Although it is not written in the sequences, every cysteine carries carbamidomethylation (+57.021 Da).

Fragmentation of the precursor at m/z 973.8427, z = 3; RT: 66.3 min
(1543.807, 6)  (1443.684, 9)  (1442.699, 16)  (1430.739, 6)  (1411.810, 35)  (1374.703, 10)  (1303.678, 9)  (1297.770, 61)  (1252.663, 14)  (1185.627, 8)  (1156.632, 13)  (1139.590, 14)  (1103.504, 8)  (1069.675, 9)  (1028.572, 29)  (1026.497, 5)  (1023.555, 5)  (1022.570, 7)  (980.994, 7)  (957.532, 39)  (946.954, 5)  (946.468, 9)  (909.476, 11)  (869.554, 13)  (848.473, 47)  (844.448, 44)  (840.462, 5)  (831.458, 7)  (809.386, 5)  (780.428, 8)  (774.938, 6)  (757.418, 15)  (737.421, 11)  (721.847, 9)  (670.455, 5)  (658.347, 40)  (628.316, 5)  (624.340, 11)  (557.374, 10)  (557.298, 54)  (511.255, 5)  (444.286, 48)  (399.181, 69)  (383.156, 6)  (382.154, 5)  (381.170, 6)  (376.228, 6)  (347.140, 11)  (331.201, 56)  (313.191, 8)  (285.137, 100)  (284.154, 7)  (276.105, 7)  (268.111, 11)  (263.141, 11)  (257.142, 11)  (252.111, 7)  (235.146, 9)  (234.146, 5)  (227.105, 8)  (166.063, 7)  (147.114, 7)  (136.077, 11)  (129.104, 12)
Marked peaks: 147.114: y1 +K, 234.146: y2 +S, 331.201: y3 +P, 557.298: y5 +PE, 658.347: y6 +T, 757.418: y7 +V, 844.448: y8 +S, 957.532: y9 +L, 1028.572: y10 +A, 1156.632: y11 +Q, 1139.590: y22++, 129.104: y1-H2O, 313.191: y3-H2O, 511.255: b5-H2O, 624.340: b6-H2O, 737.421: b7-H2O, 909.476: b9-H2O, 1022.570: b10-H2O, 1185.627: b11-H2O, 1374.703: b13-NH3, 1430.739: b14-H2O, 1543.807: b15-H2O, 136.077: Y immonium
Best candidate: IKDN[Deamidated]GIIGDIYSTGLAMQALSVTPEPSK [high]
Calculated monoisotopic mass: 2918.4947 Da
Precursor mass error: +4.0 ppm
Backbone bonds with an ion: 11 of 27
Precursor neutral mass: 2918.506 Da

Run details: Organism(s): Homo sapiens. Proteolytic enzyme: trypsin. The technique used to fragment the peptides was HCD.